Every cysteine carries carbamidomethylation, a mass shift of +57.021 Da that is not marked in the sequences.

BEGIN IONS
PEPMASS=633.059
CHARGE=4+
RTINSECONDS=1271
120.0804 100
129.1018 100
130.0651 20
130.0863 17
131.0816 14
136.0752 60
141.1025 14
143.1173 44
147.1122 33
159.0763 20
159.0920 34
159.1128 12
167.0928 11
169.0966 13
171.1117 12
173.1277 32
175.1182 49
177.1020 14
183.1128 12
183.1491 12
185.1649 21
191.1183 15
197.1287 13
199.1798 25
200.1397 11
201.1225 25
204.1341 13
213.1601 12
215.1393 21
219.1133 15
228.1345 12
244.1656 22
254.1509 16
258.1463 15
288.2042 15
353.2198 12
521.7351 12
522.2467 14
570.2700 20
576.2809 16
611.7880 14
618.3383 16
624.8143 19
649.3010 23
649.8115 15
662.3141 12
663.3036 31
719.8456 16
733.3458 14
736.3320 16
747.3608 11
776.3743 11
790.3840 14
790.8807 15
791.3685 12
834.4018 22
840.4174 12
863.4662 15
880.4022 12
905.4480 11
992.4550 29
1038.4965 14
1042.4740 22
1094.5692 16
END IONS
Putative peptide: TVQFHHEYPWIVSASDDQTIR
Confidence: 99%
Competing matches: none found
Chemical formula: C114H165N31O35
Backbone bonds with an ion: 11 of 20
Order taken from the database: T1-V2, Q3-Y8, D16-T19
Peak identities:
120.08 imm(F)
136.08 imm(Y)
159.09 imm(W)
173.13 a2
175.12 y1
183.11 b2-H2O
201.12 b2
258.15 internal-VSA
288.20 y2
521.74 b8^2+
570.27 b9^2+
663.30 b10^2+
719.85 b11^2+
733.35 b6-NH3
747.36 y6
834.40 y7
905.45 y8
992.46 y9
1042.47 b8

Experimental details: Derived from Arabidopsis thaliana. Sample conditions: material: anthers; time: flower stage 12-15; extract: immunoprecipitate. The sample was digested using trypsin. Note that the data were acquired on LTQ with HCD fragmentation.